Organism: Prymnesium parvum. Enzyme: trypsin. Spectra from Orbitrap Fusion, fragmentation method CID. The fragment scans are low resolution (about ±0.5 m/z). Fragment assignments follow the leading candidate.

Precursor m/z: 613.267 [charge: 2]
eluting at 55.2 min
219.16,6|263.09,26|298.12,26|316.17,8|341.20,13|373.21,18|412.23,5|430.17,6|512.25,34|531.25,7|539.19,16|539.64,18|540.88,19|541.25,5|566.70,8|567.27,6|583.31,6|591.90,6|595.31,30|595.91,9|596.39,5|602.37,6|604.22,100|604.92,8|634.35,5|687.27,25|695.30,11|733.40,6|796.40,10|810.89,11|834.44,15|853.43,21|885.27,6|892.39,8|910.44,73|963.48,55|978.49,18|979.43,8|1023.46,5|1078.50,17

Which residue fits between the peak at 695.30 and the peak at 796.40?
The distance between the peaks is 101.10, which fits the residue mass of threonine (T), 101.05.

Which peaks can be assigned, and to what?
263.09 -> y2 | 298.12 -> b3-H2O | 316.17 -> b3 | 373.21 -> b4 | 412.23 -> b5-H2O | 430.17 -> b5 | 512.25 -> y9++ | 531.25 -> b6 | 539.19 -> y4 | 604.22 -> precursor-H2O++ | 687.27 -> b7 | 695.30 -> y5 | 796.40 -> y6 | 834.44 -> b8 | 853.43 -> y7 | 892.39 -> y8-H2O | 910.44 -> y8 | 963.48 -> b9 | 1023.46 -> y9 | 1078.50 -> b10

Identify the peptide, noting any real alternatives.
DSLGGTRFEDE
Confidence: high, 99%

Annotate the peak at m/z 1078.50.
The peak at m/z 1078.50 belongs to b10, i.e. the first 10 residues (DSLGGTRFED), charge 1+.

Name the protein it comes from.
Uncharacterized protein (AB1Y20_018466, A0AB34JNF3), residues 105 to 115.